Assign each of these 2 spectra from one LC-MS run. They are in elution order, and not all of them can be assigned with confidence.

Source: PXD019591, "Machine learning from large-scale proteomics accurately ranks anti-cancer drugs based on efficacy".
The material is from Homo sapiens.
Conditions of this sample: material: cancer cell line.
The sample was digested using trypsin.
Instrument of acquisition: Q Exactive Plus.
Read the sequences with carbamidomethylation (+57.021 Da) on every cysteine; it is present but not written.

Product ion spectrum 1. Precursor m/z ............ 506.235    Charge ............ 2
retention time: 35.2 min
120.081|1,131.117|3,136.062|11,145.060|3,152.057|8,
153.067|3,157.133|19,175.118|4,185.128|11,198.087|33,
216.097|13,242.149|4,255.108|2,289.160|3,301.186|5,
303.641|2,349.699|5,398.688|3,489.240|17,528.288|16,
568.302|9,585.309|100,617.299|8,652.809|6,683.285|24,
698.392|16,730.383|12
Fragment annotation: y1 +R (175.118), y2 +N (289.160), y6 (683.285), y7++ +L (398.688), b2 +GS (145.060), b3 +A (216.097), y5-H3PO4 (528.288), y6-H3PO4 (585.309), y7-H3PO4 (698.392), y7-H3PO4++ (349.699), b3-H2O (198.087), internal AL-CO (157.133), internal AL (185.128), internal ALG (242.149)
Peptide call: GSALGGS[Phospho]LNR
Certainty: 95%
Alternative assignments: none found
Protein's organism: Homo sapiens; Residues whose order the peaks leave open: G1-S2, G5-L8

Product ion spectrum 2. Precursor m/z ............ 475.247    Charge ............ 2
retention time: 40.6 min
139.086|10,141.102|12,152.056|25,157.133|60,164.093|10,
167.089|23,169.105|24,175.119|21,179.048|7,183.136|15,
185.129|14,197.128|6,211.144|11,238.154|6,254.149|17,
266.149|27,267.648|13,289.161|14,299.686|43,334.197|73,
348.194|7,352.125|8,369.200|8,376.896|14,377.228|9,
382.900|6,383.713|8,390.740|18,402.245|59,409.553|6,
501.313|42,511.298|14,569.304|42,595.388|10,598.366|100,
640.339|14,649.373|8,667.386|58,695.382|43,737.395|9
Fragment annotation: nothing assigned
Peptide call: unassigned